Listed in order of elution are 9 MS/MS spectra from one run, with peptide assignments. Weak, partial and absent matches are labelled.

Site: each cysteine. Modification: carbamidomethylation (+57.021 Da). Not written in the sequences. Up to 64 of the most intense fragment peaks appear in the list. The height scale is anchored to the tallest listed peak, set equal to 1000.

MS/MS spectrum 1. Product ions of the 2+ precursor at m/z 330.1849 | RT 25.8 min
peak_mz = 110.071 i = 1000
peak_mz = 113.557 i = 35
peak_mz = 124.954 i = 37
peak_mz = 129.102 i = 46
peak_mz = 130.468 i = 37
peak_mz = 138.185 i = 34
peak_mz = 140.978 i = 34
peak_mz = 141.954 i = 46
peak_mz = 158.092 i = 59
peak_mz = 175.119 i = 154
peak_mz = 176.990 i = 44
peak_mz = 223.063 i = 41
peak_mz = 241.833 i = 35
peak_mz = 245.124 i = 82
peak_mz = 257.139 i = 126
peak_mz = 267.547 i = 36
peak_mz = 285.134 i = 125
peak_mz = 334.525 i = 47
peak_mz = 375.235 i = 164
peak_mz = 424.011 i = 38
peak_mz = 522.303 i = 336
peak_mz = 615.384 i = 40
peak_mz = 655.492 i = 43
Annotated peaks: none made
Best match: unassigned
Measured neutral mass: 658.355 Da

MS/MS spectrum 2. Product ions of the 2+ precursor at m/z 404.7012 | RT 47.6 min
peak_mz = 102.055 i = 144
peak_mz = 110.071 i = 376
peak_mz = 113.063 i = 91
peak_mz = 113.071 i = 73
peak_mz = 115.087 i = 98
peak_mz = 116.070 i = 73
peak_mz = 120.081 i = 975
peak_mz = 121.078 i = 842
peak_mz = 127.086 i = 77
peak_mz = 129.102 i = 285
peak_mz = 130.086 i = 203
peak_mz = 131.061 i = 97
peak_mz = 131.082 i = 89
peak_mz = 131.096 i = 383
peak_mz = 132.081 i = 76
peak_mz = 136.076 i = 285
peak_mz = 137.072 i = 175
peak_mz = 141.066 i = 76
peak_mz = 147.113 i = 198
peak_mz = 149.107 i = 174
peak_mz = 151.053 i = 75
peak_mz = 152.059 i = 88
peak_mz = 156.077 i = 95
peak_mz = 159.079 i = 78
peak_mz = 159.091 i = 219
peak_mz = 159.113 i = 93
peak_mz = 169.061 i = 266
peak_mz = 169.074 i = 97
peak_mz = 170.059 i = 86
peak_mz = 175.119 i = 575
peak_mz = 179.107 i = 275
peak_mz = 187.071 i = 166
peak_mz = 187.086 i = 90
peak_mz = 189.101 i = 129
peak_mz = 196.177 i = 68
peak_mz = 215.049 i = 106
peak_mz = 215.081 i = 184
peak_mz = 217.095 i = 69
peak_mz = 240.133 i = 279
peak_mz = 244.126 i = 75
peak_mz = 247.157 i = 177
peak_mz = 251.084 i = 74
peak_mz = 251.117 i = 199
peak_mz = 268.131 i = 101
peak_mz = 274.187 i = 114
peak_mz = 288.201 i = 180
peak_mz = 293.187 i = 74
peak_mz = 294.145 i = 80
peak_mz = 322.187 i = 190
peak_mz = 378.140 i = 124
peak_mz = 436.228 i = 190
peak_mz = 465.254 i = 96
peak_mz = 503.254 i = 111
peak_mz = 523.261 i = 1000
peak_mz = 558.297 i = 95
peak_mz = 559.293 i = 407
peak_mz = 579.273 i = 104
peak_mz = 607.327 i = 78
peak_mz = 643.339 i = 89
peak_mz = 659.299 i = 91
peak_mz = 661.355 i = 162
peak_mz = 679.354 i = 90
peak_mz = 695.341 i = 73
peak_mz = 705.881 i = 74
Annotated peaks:
175.119	y1
322.187	y2
436.228	y3
523.261	y4
679.354	y6
187.071	b2
169.061	b2-H2O
268.131	b3-H2O
102.055	a1
159.079	a2
120.081	imm(F)
Best match: EGVSNFR
Match confidence: very likely, 90%
Measured neutral mass: 807.388 Da

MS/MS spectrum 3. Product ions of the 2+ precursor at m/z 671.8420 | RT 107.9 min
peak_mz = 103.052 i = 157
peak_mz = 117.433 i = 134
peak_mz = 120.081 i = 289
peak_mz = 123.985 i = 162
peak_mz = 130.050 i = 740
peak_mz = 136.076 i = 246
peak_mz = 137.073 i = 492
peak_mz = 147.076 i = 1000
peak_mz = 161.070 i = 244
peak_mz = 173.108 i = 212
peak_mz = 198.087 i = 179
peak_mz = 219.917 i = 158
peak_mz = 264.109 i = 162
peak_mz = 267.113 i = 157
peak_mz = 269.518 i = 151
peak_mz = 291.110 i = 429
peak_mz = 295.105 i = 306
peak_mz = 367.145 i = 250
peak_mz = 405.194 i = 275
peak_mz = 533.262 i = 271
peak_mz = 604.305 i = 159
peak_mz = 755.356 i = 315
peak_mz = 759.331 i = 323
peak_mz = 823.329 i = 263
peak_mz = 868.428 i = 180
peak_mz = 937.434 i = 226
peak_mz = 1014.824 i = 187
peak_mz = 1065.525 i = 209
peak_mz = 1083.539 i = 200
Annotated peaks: none made
Best match: unknown
Measured neutral mass: 1341.669 Da

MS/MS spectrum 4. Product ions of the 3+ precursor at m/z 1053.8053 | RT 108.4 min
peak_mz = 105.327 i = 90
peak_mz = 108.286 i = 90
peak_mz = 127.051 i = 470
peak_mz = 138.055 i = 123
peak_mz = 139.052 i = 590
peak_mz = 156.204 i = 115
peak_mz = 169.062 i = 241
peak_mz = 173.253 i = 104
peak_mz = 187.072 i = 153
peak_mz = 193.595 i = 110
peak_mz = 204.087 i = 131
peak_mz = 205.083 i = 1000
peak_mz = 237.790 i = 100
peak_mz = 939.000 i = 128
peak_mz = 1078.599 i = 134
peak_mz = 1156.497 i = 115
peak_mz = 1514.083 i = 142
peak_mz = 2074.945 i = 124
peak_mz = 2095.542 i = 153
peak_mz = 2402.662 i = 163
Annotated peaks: none made
Best match: unknown
Measured neutral mass: 3158.394 Da

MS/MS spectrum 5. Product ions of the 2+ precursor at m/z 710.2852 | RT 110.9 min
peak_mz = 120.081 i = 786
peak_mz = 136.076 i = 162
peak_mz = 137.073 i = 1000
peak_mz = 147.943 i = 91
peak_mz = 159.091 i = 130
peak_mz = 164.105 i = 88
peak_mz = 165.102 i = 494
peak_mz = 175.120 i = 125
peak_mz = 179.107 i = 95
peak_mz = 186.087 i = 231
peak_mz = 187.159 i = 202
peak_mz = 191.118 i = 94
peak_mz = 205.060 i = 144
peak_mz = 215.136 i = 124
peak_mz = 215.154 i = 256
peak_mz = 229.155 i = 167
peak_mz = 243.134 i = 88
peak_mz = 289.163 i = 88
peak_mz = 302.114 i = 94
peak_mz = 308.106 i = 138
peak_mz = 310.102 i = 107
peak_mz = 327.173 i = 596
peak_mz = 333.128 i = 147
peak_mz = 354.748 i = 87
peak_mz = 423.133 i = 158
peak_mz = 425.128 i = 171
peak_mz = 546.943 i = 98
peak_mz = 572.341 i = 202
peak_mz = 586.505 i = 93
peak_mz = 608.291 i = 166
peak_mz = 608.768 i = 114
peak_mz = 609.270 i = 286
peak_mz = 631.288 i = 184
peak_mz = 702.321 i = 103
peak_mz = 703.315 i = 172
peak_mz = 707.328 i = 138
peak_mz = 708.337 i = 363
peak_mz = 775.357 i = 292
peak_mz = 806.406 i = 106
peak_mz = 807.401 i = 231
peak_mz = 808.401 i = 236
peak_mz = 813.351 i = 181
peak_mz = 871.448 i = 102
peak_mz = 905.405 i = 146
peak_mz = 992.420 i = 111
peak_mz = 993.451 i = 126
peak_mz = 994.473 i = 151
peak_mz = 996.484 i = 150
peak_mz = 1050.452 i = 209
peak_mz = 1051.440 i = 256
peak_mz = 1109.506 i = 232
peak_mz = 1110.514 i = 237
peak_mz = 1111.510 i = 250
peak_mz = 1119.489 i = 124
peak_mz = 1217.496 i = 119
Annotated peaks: none made
Best match: unassigned
Measured neutral mass: 1418.556 Da

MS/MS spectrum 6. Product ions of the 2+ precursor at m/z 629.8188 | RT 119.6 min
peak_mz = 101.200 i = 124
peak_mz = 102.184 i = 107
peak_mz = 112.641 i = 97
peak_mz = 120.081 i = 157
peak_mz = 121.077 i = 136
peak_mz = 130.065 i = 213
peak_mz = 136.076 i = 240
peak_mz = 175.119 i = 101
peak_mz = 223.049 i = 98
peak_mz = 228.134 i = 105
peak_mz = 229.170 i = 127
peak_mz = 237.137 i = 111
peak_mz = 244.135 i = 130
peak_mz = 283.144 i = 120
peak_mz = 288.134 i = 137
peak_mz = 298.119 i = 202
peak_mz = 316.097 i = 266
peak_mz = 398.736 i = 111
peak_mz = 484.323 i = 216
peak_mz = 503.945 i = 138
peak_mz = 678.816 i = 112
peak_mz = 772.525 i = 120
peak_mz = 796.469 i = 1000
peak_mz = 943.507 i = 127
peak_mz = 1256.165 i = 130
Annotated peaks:
175.119	y1
484.323	y4
796.469	y7
398.736	y7++
943.507	y8
298.119	b2-H2O
288.134	a2
Best match: EWM(ox)PTNPVLR
Match confidence: likely, 80%
Measured neutral mass: 1257.623 Da

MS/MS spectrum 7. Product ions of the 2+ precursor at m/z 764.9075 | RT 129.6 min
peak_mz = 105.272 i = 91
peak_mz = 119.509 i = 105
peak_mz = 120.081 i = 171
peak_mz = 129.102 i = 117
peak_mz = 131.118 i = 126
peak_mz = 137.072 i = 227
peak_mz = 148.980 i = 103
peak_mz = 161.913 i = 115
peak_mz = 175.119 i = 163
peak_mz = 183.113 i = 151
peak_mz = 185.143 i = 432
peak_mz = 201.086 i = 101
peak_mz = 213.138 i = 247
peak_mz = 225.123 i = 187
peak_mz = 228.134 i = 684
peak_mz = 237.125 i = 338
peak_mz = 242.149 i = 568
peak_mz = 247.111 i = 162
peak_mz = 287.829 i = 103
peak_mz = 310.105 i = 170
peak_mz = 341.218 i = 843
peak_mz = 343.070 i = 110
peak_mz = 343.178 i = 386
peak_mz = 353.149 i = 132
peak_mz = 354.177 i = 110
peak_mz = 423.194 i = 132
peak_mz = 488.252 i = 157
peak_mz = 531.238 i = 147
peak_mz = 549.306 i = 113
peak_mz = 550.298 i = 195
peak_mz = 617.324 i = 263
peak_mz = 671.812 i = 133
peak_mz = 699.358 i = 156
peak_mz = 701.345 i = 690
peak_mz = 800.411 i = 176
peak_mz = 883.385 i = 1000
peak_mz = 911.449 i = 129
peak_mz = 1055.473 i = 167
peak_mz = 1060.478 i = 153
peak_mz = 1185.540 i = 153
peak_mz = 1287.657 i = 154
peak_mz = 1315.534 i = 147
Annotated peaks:
701.345	y6
800.411	y7
1287.657	y11
242.149	b2
341.218	b3
488.252	b4
129.102	y1-H2O
911.449	y8-NH3
699.358	y12-H2O++
225.123	b2-NH3
Best match: LQVM(ox)LQVPQDDVK
Match confidence: very likely, 90%
Measured neutral mass: 1527.800 Da

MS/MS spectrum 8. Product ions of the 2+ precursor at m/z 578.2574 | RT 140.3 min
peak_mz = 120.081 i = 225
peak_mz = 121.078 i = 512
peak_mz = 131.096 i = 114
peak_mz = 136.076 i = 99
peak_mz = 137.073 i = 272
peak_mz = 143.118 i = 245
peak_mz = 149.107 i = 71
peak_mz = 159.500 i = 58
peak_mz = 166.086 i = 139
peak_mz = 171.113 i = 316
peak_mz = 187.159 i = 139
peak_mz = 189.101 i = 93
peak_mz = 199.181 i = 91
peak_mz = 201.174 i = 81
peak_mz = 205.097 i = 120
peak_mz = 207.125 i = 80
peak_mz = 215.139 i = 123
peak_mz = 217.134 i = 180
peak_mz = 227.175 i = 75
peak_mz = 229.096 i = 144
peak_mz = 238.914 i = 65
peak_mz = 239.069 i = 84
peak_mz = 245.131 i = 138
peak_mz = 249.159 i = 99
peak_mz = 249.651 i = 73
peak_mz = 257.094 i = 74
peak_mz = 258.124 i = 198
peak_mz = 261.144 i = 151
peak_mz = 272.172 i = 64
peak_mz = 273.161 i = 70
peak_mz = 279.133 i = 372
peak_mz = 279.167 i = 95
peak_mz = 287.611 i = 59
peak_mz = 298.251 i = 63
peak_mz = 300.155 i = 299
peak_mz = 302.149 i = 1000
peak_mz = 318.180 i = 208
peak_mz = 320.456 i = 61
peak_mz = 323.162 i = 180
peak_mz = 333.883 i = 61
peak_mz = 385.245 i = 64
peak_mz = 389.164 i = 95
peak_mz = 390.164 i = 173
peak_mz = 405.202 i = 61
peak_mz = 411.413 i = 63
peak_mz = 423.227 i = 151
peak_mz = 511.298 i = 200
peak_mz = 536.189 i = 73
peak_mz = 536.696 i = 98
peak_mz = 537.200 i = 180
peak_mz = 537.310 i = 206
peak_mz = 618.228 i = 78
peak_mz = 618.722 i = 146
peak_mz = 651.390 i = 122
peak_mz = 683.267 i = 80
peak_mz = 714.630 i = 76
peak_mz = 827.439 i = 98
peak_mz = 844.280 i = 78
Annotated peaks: none made
Best match: not identified
Measured neutral mass: 1154.500 Da

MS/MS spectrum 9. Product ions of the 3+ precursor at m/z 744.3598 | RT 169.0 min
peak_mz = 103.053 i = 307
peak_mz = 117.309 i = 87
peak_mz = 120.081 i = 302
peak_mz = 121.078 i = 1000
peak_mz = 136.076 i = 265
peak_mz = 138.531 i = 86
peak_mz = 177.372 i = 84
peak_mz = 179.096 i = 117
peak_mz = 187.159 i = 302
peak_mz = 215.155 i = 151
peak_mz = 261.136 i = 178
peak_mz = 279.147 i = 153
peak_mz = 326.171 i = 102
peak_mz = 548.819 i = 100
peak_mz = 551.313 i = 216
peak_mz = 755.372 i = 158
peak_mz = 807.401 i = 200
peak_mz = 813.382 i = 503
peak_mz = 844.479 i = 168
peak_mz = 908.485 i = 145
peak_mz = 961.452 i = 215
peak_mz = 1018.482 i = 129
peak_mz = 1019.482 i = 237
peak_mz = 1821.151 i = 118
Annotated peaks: none made
Best match: not identified
Measured neutral mass: 2230.058 Da

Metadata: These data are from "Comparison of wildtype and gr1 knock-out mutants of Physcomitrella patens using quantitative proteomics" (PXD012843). The sample was prepared from Physcomitrium patens. Sample conditions: material: protonema; treatment: low light; mixed genotypes: wild type background (plastid roGFP2 sensor line) and gr1 knockout. Digestion enzyme: trypsin. Acquisition: HCD on Q Exactive.